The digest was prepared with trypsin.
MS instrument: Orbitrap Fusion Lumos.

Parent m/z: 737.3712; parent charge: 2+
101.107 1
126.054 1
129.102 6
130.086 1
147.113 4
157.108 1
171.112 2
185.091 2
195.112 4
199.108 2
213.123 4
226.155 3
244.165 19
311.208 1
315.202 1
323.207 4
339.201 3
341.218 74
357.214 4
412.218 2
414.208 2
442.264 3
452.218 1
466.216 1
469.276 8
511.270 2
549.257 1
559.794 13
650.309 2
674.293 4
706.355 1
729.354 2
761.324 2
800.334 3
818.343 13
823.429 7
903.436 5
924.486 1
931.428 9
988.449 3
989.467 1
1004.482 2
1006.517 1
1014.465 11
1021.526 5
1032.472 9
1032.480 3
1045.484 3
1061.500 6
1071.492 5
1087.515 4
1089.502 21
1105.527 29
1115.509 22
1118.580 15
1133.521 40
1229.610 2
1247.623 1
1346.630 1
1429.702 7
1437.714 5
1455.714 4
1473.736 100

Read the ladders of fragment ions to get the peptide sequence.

Precursor m/z = 737.3712, charge = 2+, neutral mass = 1472.728 Da.

y ladder (C-terminus first), start = water + proton (19.018):
y1 147.113: +128.095 = K
y2 244.165: +97.052 = P
y3 341.218: +97.053 = P
y4 442.264: +101.046 = T
Gap from the last y ion to MH+: 1031.47 = a gap of unknown composition

b series, read from the N-terminus, starting from a proton (1.007):
b ion 414.208: +413.201 = a gap of unknown composition
b ion 674.293: +260.085 = a gap (could be E + M, in either order)
b ion 761.324: +87.031 = S
b ion 818.343: +57.019 = G
b ion 931.428: +113.085 = L/I
b ion 1032.480: +101.052 = T
b ion 1133.521: +101.041 = T
Delta (MH+ - H2O - last b): 322.20 = a gap of unknown composition

That gives [413.201][260.085]SGLTTPPK; these steps do not settle the rest. Any L could be I.

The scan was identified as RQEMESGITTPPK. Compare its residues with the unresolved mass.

413.201: RQE, 413.202 by calculation
260.085: ME, 260.083 by calculation
Its calculated mass is 1472.729 Da, and the precursor gives 1472.728.

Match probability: 0.99
Matched peaks:
147.113	y1
244.165	y2
341.218	y3
442.264	y4
357.214	y7 2+
414.208	b3
674.293	b5
761.324	b6
818.343	b7
931.428	b8
466.216	b8 2+
1032.480	b9
1133.521	b10
129.102	y1-H2O
130.086	y1-NH3
226.155	y2-H2O
323.207	y3-H2O
650.309	y12-H2O 2+
800.334	b7-H2O
1014.465	b9-H2O
1115.509	b10-H2O
903.436	a8
1004.482	a9
1105.527	a10
1473.736	parent
171.112	internal GI
195.112	internal PP
199.108	internal TP
101.107	Imm-K